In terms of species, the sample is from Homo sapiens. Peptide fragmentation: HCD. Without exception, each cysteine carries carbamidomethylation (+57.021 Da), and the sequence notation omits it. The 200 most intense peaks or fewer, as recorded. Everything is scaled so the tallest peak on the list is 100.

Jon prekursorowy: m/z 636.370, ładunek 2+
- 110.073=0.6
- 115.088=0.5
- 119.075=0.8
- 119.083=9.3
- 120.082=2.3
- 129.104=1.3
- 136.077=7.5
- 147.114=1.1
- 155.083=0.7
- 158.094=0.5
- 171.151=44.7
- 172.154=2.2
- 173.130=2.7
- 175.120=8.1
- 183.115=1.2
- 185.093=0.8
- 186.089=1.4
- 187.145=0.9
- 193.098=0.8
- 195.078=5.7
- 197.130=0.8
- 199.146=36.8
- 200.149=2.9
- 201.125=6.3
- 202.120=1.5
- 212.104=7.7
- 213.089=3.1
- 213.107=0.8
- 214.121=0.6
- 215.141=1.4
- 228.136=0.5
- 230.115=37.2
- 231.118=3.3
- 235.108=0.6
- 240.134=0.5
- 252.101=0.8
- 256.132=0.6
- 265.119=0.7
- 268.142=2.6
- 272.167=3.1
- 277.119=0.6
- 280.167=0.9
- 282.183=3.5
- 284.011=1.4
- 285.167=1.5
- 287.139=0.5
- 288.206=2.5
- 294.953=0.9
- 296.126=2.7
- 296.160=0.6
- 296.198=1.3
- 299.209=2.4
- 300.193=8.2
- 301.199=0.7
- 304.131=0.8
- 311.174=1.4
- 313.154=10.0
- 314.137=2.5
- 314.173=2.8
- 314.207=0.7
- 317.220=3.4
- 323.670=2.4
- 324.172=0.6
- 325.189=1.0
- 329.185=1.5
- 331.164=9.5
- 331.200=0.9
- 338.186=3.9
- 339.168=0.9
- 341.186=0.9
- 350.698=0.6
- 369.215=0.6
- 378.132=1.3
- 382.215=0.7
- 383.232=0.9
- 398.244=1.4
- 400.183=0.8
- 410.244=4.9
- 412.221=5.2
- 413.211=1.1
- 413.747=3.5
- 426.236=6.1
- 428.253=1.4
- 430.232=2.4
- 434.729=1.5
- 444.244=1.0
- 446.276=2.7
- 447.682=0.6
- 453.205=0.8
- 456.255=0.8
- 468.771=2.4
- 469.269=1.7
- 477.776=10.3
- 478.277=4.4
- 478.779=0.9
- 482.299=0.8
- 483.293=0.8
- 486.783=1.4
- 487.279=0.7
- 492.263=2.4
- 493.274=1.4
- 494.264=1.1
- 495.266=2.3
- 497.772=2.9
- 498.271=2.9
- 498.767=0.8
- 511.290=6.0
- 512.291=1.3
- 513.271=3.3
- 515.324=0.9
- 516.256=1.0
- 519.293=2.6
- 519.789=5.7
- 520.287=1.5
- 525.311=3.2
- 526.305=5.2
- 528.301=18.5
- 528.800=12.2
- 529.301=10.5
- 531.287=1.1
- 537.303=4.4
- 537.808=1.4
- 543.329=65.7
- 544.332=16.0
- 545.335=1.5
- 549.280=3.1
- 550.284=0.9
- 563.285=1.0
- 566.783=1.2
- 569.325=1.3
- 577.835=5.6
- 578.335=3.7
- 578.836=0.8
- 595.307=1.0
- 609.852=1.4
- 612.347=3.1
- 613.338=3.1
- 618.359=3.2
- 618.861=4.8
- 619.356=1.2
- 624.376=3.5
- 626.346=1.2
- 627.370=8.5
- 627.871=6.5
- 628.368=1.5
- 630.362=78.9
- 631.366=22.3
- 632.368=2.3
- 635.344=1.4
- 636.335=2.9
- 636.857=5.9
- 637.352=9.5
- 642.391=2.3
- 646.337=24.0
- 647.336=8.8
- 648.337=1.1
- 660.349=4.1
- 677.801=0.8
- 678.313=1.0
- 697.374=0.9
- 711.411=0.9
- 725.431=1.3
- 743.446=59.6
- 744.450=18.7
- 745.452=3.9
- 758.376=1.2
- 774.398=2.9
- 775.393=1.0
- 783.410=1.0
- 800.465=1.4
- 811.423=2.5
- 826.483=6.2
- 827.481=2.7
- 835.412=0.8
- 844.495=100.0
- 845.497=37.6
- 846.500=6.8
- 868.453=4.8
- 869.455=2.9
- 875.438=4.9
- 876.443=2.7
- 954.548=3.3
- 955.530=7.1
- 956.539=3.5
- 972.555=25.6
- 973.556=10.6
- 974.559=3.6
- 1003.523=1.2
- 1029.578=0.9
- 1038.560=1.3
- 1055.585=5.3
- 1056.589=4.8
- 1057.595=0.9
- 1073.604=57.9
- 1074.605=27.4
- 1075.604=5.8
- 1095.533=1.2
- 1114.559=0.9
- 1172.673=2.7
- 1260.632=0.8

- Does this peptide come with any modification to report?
  No, none.

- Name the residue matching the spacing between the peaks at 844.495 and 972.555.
  The distance between the peaks is 128.060, which fits the residue mass of glutamine (Q), 128.059.

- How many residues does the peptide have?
  12 amino acid residues.

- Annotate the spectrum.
    175.120 y1 +R
  288.206 y2 +I
  446.276 y4 +GT
  543.329 y5 +P
  630.362 y6 +S
  743.446 y7 +L
  844.495 y8 +T
  972.555 y9 +Q
  486.783 y9^2+
  1073.604 y10 +T
  537.303 y10^2+
  1172.673 y11 +V
  199.146 b2 +VV
  300.193 b3 +T
  428.253 b4 +Q
  642.391 b6 +TL
  158.094 y1-17
  526.305 y5-17
  612.347 y6-18
  613.338 y6-17
  725.431 y7-18
  413.747 y8-18^2+
  954.548 y9-18
  955.530 y9-17
  477.776 y9-18^2+
  1055.585 y10-18
  528.301 y10-18^2+
  577.835 y11-18^2+
  282.183 b3-18
  410.244 b4-18
  511.290 b5-18
  624.376 b6-18
  711.411 b7-18
  171.151 a2
  627.370 prec-18^2+
  155.083 internal-PG
  173.130 internal-VT-28
  183.115 internal-VT-18
  185.093 internal-SP
  187.145 internal-TL-28
  197.130 internal-TL-18
  201.125 internal-VT
  202.120 internal-TQ-28
  212.104 internal-TQ-18
  215.141 internal-TL
  230.115 internal-TQ
  256.132 internal-PGT
  311.174 internal-VTQ-18
  313.154 internal-TQT-18
  329.185 internal-VTQ
  331.164 internal-TQT
  369.215 internal-PGTI
  430.232 internal-VTQT
  172.154 a2 isotope
  200.149 b2 isotope
  213.107 internal-TQ-18 isotope
  231.118 internal-TQ isotope
  301.199 b3 isotope
  478.277 y9-18^2+ isotope
  478.779 y9-18^2+ 2nd isotope
  512.291 b5-18 isotope
  528.800 y10-18^2+ isotope
  529.301 y10-18^2+ 2nd isotope
  537.808 y10^2+ isotope
  544.332 y5 isotope
  545.335 y5 2nd isotope
  578.335 y11-18^2+ isotope
  578.836 y11-18^2+ 2nd isotope
  627.871 prec-18^2+ isotope
  628.368 prec-18^2+ 2nd isotope
  631.366 y6 isotope
  632.368 y6 2nd isotope
  744.450 y7 isotope
  745.452 y7 2nd isotope
  845.497 y8 isotope
  846.500 y8 2nd isotope
  956.539 y9-17 isotope
  973.556 y9 isotope
  974.559 y9 2nd isotope
  1056.589 y10-18 isotope
  1057.595 y10-18 2nd isotope
  1074.605 y10 isotope
  1075.604 y10 2nd isotope

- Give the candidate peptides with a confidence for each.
  VVTQTLSPGTIR
Estimated confidence: very high

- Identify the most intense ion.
  The peak at m/z 844.495 is assigned to y8, which represents the last 8 residues (TLSPGTIR), charge 1+.

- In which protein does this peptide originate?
  Homeobox protein PKNOX1 (PKNOX1, P55347), residues 224 to 235.